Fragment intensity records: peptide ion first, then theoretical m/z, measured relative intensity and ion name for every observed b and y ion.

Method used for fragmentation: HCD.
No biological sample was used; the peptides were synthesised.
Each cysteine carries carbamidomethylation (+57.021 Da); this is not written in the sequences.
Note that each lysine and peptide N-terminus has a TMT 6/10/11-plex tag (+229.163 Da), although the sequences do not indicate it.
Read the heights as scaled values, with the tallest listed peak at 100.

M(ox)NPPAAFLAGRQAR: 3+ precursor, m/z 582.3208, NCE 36
175.119 50 y1
246.156 4 y2
265.662 1 y4++
294.172 2 y5++
329.691 7 y6++
374.215 7 y3
377.206 9 b1
386.233 9 y7++
459.767 8 y8++
491.249 39 b2
495.286 6 y9++
530.316 3 y4
530.804 3 y10++
579.331 24 y11++
587.337 6 y5
627.857 100 y12++
658.374 13 y6
684.878 64 y13++
686.374 2 b11++
750.403 5 b12++
756.391 13 b5
771.458 10 y7
785.922 7 b13++
827.428 24 b6
918.527 5 y8
974.497 13 b7
989.564 4 y9
1060.601 3 y10
1157.654 10 y11
1254.707 4 y12
1368.750 1 y13

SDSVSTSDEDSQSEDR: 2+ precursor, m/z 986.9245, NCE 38
175.119 67 y1
290.146 29 y2
317.202 16 b1
432.229 80 b2
506.221 10 y4
519.261 42 b3
618.330 33 b4
705.362 25 b5
721.311 100 y6
806.409 10 b6
836.338 16 y7
965.381 54 y8
1008.468 33 b8
1167.440 10 y10
1252.538 26 b10
1339.570 6 b11
1355.519 13 y12
1541.620 18 y14

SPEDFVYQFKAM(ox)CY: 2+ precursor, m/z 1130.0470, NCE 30
317.202 84 b1
414.255 1 b2
543.298 16 b3
658.325 100 b4
805.393 20 b5
850.458 42 b10++
885.977 33 b11++
904.461 26 b6
917.442 9 y5
959.495 9 b12++
971.949 5 y13++
1039.510 25 b13++
1064.511 9 y6
1067.525 13 b7
1192.569 5 y7
1195.583 9 b8
1342.652 5 b9
1355.633 6 y8
1454.701 2 y9
1601.769 3 y10

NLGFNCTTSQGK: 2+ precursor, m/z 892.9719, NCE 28
344.213 96 b1
376.276 44 y1
433.297 57 y2
457.297 100 b2
514.319 26 b3
561.356 30 y3
648.388 46 y4
661.387 42 b4
749.435 29 y5
775.430 21 b5
850.483 27 y6
1010.514 32 y7
1124.557 28 y8
1271.625 18 y9
1328.647 49 y10
1441.731 28 y11

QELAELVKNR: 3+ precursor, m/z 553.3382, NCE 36
175.119 53 y1
289.162 9 y2
323.714 6 y3++
358.229 28 b1
373.248 8 y4++
429.790 97 y5++
487.271 56 b2
494.311 7 y6++
529.830 14 y7++
586.372 49 y8++
600.355 40 b3
646.420 12 y3
650.893 41 y9++
671.393 50 b4
685.426 36 b8++
742.448 66 b9++
745.488 13 y4
800.435 100 b5
858.572 11 y5
913.519 31 b6
987.615 11 y6
1012.588 11 b7
1058.652 15 y7
1171.736 7 y8
1300.779 10 y9

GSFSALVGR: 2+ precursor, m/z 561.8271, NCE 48
175.119 74 y1
232.140 23 y2
287.192 17 b1
331.209 13 y3
374.224 25 b2
375.219 2 y7++
444.293 7 y4
515.330 10 y5
521.292 32 b3
602.362 7 y6
608.324 100 b4
679.361 90 b5
749.430 5 y7
792.445 17 b6
836.462 5 y8